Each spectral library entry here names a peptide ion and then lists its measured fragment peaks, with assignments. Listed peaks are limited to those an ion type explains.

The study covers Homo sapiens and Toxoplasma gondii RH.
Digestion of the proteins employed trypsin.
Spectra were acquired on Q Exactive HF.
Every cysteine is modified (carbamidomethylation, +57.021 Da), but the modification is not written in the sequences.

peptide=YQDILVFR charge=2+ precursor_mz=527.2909
(120.081,8) "immonium F" / (136.076,45) "immonium Y" / (175.120,9) "y1" / (305.161,4) "y2-NH3" / (322.189,5) "y2" / (342.203,6) "internal DIL" / (407.156,6) "b3" / (421.256,5) "y3"
(534.343,21) "y4" / (647.426,33) "y5" / (762.453,100) "y6" / (873.485,41) "y7-NH3" / (890.518,19) "y7"
Posterior probability: 99%

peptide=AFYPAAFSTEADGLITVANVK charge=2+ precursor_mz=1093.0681
(136.076,7) "immonium Y" / (169.098,7) "internal PA" / (219.113,5) "b2" / (240.135,17) "internal PAA" / (332.161,6) "internal YPA" / (360.227,6) "y3" / (431.262,23) "y4" / (479.224,6) "b4"
(530.333,13) "y5" / (593.308,6) "a6" / (621.303,16) "b6" / (631.379,45) "y6" / (744.462,26) "y7" / (914.568,64) "y9" / (1029.586,39) "y10" / (1100.637,61) "y11"
(1229.668,43) "y12" / (1330.712,62) "y13" / (1417.756,100) "y14" / (1564.807,97) "y15" / (1635.846,57) "y16"
Posterior probability: 99%

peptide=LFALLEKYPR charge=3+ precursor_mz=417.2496
(120.081,30) "immonium F" / (136.076,3) "immonium Y" / (157.134,3) "internal AL-CO" / (175.119,14) "y1" / (185.129,4) "internal AL" / (191.118,3) "internal FA-CO" / (199.181,6) "internal LL-CO" / (215.139,4) "internal LE-CO"
(219.113,7) "internal FA" / (227.175,3) "internal LL" / (233.165,9) "a2" / (243.134,3) "internal LE" / (272.172,7) "y2" / (332.196,7) "b3" / (403.233,8) "y6^2" / (435.233,8) "y3"
(459.777,11) "y7^2" / (495.291,10) "y8^2" / (563.332,47) "y4" / (692.374,98) "y5" / (805.459,100) "y6" / (918.541,43) "y7"
Posterior probability: 99%

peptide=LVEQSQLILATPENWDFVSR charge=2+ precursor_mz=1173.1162
(329.183,1) "internal SQL" / (344.156,1) "internal QSQ" / (442.269,2) "internal SQLI" / (457.240,1) "internal QSQL" / (508.290,9) "y4" / (539.279,2) "b5-H2O" / (557.294,2) "b5" / (623.307,2) "y5"
(667.342,4) "b6-H2O" / (685.350,6) "b6" / (781.401,5) "b7-NH3" / (798.435,9) "b7" / (923.438,5) "y7" / (1149.534,91) "y9" / (1233.559,4) "y10-NH3" / (1250.584,55) "y10"
(1303.610,7) "y11-H2O" / (1321.617,72) "y11" / (1434.706,100) "y12" / (1547.788,48) "y13" / (1660.848,22) "y14"
Posterior probability: 99%